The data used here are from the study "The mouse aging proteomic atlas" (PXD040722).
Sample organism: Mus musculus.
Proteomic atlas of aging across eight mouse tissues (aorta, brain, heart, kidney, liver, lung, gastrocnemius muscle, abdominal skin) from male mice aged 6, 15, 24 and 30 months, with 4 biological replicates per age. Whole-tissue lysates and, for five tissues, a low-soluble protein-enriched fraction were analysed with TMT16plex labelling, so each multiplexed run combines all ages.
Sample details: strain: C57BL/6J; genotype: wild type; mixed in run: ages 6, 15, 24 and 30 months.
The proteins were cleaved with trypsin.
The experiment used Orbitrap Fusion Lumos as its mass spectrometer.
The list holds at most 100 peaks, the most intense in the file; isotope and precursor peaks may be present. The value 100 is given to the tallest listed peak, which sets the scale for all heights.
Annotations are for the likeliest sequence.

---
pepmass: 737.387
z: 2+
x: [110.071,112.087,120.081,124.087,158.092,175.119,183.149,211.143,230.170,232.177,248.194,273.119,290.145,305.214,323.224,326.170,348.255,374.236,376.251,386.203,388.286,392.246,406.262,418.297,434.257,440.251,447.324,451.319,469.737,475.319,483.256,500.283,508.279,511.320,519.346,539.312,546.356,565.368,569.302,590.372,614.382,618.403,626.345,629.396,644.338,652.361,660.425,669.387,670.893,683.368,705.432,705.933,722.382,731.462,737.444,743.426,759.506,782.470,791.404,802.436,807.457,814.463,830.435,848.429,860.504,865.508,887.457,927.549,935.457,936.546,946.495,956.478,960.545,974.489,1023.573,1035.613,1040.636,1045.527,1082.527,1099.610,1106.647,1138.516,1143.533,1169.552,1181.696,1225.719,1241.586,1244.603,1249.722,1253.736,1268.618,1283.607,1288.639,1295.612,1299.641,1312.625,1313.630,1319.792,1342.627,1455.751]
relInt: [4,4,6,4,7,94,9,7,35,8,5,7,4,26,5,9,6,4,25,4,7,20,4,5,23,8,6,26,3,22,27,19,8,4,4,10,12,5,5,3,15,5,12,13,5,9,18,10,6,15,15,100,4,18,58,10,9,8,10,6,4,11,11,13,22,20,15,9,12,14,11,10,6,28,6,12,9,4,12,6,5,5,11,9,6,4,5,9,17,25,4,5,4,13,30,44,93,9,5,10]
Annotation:
Imm-R-17: 112.087
Imm-F: 120.081
y1-17: 158.092
y1: 175.119
y2-17: 273.119
y2: 290.145
whole tag: 305.214
int(PLD): 326.170
y3-17: 386.203
b1: 392.246
y4-17: 483.256
y4: 500.283
a2: 511.320
b2: 539.312
y5-18: 569.302
b3: 626.345
y6: 644.338
b4: 683.368
y7: 791.404
a5: 802.436
b5: 830.435
y8: 848.429
b6: 887.457
y9: 935.457
a7: 946.495
b7-18: 956.478
b7: 974.489
y10: 1082.527
b10: 1299.641
Top candidate: [TMTpro]-SFSGFGSPLDR
Reliability: almost certain, 99%
Next best: none
PTMs: a TMTpro tag on the N-terminus | Theoretical neutral mass: 1472.7584 Da | Intensity explained: 31% | Bond coverage: 9 of 10 | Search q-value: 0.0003 | Protein: Osteocrin (Ostn, P61364) | Position in protein: 80-90 | Protein's organism: Mus musculus | Observed mass: 1472.759 Da